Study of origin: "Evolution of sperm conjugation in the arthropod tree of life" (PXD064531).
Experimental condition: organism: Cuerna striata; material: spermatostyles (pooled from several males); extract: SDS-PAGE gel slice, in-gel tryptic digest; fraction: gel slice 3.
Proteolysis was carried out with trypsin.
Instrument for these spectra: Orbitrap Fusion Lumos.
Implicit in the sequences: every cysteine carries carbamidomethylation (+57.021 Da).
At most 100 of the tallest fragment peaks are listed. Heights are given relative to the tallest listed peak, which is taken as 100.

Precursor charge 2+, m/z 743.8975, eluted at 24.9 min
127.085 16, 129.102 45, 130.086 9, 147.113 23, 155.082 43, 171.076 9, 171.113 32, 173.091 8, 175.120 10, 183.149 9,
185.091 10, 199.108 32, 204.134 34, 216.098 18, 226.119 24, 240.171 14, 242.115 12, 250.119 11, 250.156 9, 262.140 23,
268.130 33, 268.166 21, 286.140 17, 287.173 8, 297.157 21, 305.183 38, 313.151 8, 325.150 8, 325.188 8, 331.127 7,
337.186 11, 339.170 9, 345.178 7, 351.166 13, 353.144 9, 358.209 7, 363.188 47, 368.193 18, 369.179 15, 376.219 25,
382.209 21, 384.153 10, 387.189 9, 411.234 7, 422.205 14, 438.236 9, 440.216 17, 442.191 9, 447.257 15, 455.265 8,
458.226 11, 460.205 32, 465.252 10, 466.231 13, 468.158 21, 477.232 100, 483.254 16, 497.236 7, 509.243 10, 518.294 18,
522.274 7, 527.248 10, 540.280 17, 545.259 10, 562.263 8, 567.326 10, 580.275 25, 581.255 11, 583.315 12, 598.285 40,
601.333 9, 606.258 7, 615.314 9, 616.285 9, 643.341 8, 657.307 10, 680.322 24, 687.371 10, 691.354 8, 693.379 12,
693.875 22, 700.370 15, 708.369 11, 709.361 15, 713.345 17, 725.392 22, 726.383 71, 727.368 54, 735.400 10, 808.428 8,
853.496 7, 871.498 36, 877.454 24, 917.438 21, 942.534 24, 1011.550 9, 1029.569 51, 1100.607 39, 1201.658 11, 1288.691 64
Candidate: TPSTASAKPQAAATGK, probability 0.99
Modified residues: none | Molecular formula: C62H107N19O23 | Theoretical neutral mass: 1485.7787 Da | Explained intensity: 54% | Bonds covered: 13 of 15 | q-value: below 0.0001 | Precursor neutral mass: 1485.780 Da | Order taken from the database: K8-Q10
Explained peaks: 129.102 = y1-H2O | 130.086 = y1-NH3 | 147.113 = y1 | 155.082 = internal-TA-H2O | 171.113 = a2 | 173.091 = internal-TA | 185.091 = internal-PS | 199.108 = b2 | 204.134 = y2 | 226.119 = internal-PQ | 268.130 = b3-H2O | 286.140 = b3 | 287.173 = y3-H2O | 297.157 = internal-PQA | 305.183 = y3 | 358.209 = y4-H2O | 368.193 = internal-PQAA | 369.179 = b4-H2O | 376.219 = y4 | 387.189 = b4 | 440.216 = b5-H2O | 447.257 = y5 | 458.226 = b5 | 518.294 = y6 | 527.248 = b6-H2O | 540.280 = internal-PQAAAT | 545.259 = b6 | 598.285 = b7-H2O | 601.333 = y13 2+ | 616.285 = b7 | 693.379 = y15 2+ | 725.392 = y8-H2O | 726.383 = b8-H2O | 727.368 = b8-NH3 | 853.496 = y9-H2O | 871.498 = y9 | 942.534 = y10 | 1011.550 = y11-H2O | 1029.569 = y11 | 1100.607 = y12 | 1201.658 = y13 | 1288.691 = y14